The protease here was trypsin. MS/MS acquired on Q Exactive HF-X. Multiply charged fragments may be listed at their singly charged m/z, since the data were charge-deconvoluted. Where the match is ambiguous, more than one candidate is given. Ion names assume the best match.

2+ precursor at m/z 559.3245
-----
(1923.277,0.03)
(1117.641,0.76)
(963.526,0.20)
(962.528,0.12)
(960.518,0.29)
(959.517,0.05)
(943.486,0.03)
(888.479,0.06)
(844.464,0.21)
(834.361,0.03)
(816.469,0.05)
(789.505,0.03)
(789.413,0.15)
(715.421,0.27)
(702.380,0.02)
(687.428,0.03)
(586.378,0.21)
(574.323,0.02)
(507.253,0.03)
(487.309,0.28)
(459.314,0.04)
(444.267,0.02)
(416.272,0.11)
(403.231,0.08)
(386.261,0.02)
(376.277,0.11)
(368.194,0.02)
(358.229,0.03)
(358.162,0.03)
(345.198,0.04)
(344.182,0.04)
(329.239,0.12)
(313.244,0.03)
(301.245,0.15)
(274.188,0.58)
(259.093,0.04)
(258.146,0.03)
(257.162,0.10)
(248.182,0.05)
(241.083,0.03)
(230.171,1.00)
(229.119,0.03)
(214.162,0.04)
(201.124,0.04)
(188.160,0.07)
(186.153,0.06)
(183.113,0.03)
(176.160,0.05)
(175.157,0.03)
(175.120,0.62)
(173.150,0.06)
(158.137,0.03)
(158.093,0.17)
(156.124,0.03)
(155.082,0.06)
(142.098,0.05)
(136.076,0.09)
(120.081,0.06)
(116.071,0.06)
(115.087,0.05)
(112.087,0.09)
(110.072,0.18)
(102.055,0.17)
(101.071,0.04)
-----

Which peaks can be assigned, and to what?
175.120,y1 +R
274.188,y2 +V
403.231,y3 +E
702.380,y6 +AVE
789.413,y7 +S
329.239,b1 +[TMT6plex]-V
416.272,b2 +S
487.309,b3 +A
586.378,b4 +V
715.421,b5 +E
844.464,b6 +E
158.093,y1-NH3
257.162,y2-NH3
301.245,a1
459.314,a3
687.428,a5
816.469,a6
1117.641,precursor
201.124,internal VE-CO
229.119,internal VE
241.083,internal EE-H2O
258.146,internal SAV
259.093,internal EE
358.162,internal VEE
102.055,imm E
112.087,imm R-NH3
230.171,tag ion

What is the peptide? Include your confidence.
[TMT6plex]-VSAVEEVR - 0.99

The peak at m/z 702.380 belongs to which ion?
The ion observed at m/z 702.380 is y6. It represents the last 6 residues (AVEEVR), charge 1+.

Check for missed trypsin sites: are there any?
No.

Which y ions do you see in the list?
y1, y2, y3, y6 and y7.

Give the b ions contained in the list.
b1, b2, b3, b4, b5 and b6.